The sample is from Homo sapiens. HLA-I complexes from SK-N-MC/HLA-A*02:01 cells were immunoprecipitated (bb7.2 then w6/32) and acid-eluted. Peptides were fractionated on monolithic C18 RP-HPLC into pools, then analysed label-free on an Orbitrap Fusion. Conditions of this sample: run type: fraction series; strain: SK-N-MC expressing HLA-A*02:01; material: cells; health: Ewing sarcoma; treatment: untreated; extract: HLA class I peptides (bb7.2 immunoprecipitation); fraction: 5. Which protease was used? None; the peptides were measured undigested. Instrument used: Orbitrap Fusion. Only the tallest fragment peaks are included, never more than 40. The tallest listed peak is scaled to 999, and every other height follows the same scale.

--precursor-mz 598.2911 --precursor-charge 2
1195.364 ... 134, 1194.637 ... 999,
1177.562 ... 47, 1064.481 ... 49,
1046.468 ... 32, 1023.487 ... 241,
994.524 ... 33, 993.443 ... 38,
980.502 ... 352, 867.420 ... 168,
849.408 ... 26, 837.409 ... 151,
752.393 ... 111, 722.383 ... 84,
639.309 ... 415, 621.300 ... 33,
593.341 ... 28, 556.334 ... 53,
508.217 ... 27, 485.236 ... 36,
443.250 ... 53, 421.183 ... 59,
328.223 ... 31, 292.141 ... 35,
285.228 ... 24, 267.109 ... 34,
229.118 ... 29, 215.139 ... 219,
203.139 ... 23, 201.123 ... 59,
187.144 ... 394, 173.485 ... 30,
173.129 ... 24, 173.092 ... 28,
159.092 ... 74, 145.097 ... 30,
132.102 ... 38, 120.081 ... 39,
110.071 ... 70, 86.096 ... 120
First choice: ATWDERFSAL
Confidence: 0.99
PTMs: none; Molecular formula: C54H78N14O17; Calculated mass: 1194.5669 Da; Precursor mass error: +0.6 ppm; Intensity explained: 22%; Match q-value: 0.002; Protein match: Spectrin beta chain, non-erythrocytic 1 (SPTBN1, Q01082); Protein positions: 2067-2076; Organism: Homo sapiens; Order taken from the database: A1-T2, R6-S8
Peak identities: {"132.102": "y1", "203.139": "y2", "593.341": "y5", "722.383": "y6", "837.409": "y7", "1023.487": "y8", "173.092": "b2", "993.443": "b8", "1064.481": "b9", "1046.468": "b9-18", "145.097": "a2", "86.096": "L/I immonium", "120.081": "F immonium", "159.092": "W immonium"}
Looks chimeric with: TLIDLPGHESL (2+), giving b2 215.139, b3 328.223, b4 443.250, y4 485.236, b5 556.334, y6 639.309, y7 752.393, y8 867.420, y9 980.502